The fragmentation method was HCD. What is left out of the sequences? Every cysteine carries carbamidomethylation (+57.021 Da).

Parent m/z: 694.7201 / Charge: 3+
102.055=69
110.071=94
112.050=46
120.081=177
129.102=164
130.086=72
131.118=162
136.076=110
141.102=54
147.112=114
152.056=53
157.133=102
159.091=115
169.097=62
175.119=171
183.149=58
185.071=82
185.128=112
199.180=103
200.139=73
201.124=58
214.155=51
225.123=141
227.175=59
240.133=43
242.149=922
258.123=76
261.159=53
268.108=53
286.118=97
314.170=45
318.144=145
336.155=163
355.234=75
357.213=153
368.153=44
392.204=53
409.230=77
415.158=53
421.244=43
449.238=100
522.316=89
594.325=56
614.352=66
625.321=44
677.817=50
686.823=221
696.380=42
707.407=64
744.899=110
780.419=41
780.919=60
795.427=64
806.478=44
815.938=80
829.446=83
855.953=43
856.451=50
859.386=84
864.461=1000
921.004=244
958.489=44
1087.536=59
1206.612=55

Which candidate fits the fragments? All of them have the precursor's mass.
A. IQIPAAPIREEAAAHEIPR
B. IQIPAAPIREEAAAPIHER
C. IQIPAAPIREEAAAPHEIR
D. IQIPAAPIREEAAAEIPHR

D = IQIPAAPIREEAAAEIPHR. Ion types: b and y; matched: 9 for A, 9 for B, 9 for C and 12 for D.

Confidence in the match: almost certain, 99%
Peak annotations: y1 +R (175.119); y3 +PH (409.230); y4 +I (522.316); y8 (864.461); y12 2+ (696.380); y13 2+ +P (744.899); y14 2+ +A (780.419); y15 2+ +A (815.938); y17 2+ +IP (921.004); b2 +IQ (242.149); b3 +I (355.234); b15 2+ (780.919); y3-NH3 (392.204); y16-NH3 2+ (855.953); b2-NH3 (225.123); a2 (214.155); internal-PA-CO (141.102); internal-PA (169.097); internal-PAA (240.133); internal-AEI (314.170); imm E (102.055); imm H (110.071); y16-NH3 2+ 13C (856.451)